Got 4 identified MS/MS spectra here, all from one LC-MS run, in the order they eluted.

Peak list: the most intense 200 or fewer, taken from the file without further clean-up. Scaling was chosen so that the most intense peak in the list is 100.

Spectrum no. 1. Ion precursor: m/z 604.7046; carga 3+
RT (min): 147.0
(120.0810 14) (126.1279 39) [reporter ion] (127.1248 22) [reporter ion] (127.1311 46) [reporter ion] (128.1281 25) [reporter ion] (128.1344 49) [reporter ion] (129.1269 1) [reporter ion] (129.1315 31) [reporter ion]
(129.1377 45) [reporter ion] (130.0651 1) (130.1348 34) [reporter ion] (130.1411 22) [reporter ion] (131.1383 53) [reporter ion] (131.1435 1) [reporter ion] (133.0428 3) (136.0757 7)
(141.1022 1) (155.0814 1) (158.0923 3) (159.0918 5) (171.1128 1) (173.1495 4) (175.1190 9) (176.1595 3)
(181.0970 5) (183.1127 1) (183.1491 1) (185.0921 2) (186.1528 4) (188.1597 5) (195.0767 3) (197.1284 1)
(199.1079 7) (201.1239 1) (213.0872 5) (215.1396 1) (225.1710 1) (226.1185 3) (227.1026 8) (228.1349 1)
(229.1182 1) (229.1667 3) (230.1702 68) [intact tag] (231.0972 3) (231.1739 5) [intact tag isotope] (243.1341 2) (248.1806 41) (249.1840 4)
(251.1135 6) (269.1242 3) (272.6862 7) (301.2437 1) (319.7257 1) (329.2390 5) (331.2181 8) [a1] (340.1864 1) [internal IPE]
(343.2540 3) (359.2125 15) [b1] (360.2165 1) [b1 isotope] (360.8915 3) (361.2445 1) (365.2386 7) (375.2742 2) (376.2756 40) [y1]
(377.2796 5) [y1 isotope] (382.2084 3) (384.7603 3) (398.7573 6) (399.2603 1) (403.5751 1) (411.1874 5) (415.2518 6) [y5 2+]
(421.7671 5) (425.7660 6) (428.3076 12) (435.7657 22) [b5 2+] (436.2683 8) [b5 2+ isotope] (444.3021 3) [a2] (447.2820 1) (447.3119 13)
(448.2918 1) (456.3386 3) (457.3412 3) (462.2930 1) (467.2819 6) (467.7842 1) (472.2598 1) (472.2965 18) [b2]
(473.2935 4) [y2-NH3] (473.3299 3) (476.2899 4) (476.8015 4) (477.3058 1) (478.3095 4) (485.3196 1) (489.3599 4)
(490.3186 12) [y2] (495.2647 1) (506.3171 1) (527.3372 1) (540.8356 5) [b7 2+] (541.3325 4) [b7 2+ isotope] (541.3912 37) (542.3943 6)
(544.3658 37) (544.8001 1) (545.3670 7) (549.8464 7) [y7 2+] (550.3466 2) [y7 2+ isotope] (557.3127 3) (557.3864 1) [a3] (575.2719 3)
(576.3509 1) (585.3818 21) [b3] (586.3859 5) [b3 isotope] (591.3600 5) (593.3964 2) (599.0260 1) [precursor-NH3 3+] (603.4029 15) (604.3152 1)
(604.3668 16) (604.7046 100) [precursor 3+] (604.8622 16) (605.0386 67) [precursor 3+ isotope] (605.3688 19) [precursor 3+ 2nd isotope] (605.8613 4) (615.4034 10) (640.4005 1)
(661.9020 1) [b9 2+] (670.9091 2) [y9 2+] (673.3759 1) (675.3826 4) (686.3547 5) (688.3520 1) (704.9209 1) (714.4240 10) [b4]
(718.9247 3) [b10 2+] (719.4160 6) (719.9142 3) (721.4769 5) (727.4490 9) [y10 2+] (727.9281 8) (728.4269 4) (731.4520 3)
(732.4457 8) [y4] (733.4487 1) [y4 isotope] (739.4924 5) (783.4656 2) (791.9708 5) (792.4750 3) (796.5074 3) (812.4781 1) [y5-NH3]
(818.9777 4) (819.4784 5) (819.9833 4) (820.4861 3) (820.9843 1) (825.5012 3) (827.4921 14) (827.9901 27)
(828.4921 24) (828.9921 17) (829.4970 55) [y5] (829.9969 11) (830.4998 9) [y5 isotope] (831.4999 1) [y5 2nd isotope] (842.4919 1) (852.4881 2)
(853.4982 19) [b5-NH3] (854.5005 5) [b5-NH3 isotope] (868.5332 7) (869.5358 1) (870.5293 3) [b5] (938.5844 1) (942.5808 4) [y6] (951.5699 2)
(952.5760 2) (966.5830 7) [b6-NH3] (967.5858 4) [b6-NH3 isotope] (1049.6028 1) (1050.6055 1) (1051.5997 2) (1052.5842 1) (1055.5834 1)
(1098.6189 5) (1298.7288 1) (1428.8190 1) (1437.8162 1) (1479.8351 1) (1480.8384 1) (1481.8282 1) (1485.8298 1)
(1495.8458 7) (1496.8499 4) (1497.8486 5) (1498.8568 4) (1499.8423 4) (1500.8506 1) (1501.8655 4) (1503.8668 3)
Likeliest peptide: [TMT6plex]-ELIERIPELNK[TMT6plex]
Conf.: 99%

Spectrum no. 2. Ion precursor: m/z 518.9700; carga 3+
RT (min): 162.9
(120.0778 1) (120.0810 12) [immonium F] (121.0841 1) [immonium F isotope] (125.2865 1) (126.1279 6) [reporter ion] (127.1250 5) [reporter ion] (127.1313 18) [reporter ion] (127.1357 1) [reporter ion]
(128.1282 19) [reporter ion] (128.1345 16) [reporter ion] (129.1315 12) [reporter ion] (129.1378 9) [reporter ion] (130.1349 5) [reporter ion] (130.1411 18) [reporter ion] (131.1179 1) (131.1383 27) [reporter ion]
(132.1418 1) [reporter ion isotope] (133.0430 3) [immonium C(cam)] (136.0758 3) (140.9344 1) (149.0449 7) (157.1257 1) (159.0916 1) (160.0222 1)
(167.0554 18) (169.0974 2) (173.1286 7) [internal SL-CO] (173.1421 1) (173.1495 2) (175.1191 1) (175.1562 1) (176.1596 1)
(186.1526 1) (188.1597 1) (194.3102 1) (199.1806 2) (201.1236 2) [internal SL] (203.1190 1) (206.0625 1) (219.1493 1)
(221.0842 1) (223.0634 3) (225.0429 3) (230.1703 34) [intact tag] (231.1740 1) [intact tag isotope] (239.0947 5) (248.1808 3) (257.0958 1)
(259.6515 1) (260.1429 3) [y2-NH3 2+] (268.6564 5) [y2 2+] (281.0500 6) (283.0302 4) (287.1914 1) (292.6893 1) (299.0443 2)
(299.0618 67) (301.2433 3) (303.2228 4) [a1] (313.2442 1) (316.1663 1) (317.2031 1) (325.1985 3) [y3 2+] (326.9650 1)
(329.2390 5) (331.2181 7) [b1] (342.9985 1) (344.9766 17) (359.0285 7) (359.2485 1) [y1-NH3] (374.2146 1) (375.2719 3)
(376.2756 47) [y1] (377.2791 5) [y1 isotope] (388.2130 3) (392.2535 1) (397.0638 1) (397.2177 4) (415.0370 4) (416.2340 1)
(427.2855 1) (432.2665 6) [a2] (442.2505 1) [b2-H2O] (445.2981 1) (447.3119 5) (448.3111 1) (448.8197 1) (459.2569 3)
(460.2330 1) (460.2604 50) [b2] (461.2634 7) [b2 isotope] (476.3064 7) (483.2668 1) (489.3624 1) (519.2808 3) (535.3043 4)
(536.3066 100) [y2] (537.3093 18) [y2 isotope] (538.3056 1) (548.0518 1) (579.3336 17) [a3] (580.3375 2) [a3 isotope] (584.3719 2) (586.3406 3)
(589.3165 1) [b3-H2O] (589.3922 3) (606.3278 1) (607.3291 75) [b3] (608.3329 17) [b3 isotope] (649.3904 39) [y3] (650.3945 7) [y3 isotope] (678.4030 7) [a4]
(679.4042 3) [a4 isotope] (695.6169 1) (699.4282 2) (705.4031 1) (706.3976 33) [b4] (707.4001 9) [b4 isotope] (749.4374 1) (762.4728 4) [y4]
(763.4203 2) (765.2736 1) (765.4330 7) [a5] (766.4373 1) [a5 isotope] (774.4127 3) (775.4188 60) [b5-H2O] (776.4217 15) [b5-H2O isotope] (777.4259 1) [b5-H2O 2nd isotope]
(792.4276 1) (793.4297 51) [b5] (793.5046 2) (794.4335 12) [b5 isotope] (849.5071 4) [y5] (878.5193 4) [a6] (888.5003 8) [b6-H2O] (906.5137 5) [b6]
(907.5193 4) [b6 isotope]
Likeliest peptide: [TMT6plex]-TEFVSLLC[Carbamidomethyl]K[TMT6plex]
Conf.: 99%

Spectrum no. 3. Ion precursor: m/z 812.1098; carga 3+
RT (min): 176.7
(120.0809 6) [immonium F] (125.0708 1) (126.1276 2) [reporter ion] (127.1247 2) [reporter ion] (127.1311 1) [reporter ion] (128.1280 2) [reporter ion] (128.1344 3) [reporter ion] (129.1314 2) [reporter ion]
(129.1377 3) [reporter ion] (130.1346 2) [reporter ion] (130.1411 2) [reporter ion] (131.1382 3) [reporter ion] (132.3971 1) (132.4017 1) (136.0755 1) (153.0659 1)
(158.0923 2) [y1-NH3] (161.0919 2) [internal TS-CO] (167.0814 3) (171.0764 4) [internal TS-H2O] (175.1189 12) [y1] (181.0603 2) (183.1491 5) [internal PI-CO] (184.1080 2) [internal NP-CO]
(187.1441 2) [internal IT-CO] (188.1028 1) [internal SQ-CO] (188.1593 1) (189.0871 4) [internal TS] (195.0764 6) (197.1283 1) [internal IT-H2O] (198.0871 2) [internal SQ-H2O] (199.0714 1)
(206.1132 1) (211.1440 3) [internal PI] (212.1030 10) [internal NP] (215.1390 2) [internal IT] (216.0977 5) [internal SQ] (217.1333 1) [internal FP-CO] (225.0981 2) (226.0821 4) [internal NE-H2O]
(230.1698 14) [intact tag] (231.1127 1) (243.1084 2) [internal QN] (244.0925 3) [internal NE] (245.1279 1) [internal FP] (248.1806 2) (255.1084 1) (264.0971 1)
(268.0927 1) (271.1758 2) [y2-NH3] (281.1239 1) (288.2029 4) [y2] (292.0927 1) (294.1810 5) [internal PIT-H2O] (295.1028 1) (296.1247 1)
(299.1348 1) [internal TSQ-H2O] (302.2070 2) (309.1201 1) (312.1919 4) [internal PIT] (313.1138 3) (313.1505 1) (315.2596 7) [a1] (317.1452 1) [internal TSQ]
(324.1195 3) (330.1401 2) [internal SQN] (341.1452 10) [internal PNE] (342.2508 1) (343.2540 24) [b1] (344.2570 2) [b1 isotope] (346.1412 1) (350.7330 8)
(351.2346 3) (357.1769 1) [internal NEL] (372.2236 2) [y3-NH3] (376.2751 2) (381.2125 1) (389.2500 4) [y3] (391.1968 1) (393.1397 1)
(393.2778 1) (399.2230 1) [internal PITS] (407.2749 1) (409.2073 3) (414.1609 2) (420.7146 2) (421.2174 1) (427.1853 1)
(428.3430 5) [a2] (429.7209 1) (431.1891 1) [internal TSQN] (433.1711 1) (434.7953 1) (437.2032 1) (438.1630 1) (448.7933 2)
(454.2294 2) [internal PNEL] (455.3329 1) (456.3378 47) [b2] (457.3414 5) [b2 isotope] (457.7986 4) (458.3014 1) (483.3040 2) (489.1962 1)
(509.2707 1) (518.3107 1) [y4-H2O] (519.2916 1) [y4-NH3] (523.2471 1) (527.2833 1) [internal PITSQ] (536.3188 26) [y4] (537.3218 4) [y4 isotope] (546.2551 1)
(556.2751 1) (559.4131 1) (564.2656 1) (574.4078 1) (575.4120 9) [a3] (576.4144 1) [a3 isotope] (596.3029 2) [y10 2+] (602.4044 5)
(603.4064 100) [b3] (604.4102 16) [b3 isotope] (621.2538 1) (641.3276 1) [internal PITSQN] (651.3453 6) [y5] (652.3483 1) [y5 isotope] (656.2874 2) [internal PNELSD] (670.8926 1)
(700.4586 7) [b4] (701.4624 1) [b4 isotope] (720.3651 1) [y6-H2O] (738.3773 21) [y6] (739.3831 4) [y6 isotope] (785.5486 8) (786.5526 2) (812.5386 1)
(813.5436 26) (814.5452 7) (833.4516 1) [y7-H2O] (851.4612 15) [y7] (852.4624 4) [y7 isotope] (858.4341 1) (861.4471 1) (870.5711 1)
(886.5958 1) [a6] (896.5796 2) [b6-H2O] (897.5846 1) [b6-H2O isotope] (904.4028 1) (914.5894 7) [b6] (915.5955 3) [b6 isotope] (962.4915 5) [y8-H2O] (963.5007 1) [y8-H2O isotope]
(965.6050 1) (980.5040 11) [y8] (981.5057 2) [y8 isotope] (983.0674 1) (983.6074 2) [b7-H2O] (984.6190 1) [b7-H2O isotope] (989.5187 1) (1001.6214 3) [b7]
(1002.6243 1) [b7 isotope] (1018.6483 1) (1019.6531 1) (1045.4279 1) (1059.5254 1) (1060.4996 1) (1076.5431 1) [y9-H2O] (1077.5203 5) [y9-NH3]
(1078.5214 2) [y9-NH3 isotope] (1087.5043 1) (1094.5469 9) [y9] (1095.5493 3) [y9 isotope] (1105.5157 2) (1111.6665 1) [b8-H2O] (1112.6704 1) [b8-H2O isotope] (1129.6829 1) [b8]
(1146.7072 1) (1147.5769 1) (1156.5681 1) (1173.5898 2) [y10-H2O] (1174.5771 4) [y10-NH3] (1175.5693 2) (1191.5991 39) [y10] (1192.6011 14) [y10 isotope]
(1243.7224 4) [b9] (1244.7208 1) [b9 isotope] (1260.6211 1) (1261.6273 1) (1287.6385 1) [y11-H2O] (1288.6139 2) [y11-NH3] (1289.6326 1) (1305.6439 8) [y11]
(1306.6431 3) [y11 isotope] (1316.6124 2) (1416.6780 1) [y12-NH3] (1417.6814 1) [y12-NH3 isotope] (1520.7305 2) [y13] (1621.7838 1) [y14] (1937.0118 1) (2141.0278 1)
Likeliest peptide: [TMT6plex]-LIFPITSQNPNELSDFTLR
Conf.: 99%

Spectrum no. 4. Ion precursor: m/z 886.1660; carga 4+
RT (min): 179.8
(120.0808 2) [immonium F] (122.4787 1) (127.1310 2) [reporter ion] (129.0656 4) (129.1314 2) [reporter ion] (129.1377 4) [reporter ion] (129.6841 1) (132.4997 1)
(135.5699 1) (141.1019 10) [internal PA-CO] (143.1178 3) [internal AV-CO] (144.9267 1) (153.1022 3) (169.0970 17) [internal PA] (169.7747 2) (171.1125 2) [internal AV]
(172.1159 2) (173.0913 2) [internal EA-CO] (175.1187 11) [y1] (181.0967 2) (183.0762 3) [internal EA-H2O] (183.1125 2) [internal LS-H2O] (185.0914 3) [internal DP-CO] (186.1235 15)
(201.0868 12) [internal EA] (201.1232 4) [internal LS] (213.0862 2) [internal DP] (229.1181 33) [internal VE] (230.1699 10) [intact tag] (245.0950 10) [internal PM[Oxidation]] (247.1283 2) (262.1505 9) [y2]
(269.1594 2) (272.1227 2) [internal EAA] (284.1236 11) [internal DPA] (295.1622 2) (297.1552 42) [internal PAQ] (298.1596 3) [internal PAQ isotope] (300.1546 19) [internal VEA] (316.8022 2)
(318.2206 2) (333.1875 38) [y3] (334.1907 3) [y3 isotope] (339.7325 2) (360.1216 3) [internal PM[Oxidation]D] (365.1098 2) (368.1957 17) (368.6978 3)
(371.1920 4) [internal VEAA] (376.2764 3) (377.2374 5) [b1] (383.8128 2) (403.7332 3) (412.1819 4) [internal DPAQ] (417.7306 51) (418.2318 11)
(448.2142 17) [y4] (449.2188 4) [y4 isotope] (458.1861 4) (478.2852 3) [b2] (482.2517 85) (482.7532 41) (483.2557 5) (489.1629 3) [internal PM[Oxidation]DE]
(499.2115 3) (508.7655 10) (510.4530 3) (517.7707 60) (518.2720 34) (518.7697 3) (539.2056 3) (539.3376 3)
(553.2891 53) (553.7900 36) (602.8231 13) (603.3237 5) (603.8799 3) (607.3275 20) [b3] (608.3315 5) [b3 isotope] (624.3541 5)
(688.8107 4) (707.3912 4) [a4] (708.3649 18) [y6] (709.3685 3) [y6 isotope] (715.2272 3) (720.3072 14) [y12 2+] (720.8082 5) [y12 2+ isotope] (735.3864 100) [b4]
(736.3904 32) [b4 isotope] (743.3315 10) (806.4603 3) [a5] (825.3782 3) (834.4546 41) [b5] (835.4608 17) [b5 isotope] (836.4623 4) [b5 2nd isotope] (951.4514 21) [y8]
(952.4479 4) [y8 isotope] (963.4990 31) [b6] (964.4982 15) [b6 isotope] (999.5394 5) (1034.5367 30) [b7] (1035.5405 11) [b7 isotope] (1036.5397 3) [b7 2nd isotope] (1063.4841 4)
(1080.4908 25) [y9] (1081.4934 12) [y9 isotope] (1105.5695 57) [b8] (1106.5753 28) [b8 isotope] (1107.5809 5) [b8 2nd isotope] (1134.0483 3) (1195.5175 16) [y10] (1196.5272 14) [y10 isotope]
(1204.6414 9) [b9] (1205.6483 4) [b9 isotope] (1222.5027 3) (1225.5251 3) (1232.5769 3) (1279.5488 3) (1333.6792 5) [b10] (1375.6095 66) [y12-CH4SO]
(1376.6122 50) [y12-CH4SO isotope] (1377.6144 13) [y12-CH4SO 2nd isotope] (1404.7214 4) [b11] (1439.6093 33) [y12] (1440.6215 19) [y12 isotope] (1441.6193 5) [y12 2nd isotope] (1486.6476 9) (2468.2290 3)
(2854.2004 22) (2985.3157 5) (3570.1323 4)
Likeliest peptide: [TMT6plex]-FTEQVEAAVEALSSDPAQPM[Oxidation]DENEFIDASR
Conf.: 99%

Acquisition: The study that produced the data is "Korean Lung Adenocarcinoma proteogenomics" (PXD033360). The sample material stems from Homo sapiens. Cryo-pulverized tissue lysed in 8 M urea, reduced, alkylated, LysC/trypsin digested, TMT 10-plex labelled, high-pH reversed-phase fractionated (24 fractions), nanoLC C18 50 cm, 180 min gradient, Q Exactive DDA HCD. Sample details: material: lung tissue; clinical group: never-smoker lung adenocarcinoma without EGFR or ALK alteration; extract: tryptic peptides, high-pH reversed-phase fraction, global proteome; fraction: 22. Proteins were cut into peptides with trypsin. Fragmentation: HCD; instrument: Q Exactive.